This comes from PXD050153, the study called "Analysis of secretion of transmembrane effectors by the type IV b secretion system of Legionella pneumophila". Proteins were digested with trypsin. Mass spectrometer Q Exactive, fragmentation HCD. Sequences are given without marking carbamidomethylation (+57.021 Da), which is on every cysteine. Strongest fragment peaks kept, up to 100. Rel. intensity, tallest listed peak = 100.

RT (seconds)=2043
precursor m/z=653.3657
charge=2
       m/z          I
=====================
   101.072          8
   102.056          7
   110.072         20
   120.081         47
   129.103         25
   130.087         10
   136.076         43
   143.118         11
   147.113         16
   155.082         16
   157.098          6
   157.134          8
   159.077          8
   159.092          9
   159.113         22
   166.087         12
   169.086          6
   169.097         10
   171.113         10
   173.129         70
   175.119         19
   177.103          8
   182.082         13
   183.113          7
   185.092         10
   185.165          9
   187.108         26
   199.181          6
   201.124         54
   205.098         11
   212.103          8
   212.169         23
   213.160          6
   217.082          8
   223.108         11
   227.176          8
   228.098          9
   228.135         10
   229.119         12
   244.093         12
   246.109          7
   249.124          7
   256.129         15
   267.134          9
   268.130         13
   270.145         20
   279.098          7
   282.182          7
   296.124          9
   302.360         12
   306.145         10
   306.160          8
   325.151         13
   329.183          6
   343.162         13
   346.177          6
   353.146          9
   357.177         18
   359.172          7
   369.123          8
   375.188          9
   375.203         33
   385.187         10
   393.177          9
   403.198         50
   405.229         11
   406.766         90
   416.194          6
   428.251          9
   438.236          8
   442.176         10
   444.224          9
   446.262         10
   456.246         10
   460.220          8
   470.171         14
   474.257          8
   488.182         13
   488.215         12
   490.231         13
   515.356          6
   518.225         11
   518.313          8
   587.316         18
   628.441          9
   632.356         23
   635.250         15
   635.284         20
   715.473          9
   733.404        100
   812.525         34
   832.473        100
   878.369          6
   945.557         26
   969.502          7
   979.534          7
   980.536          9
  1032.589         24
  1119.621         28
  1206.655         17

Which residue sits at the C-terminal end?
R (arginine).

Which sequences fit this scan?
1. VSSSLVTNIVMR (prob. 0.99)

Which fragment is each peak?
- a2, 159.113
- b2-H2O, 169.097
- y1, 175.119
- b2, 187.108
- b3-H2O, 256.129
- y2, 306.160
- int TNI, 329.183
- b4-H2O, 343.162
- int SSSL, 375.188
- y3, 405.229
- int LVTN, 428.251
- a5, 446.262
- b5-H2O, 456.246
- b5, 474.257
- y4, 518.313
- y5, 632.356
- y6, 733.404
- y7, 832.473
- y8, 945.557
- y9, 1032.589
- y10, 1119.621
- y11, 1206.655

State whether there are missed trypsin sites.
Zero missed sites.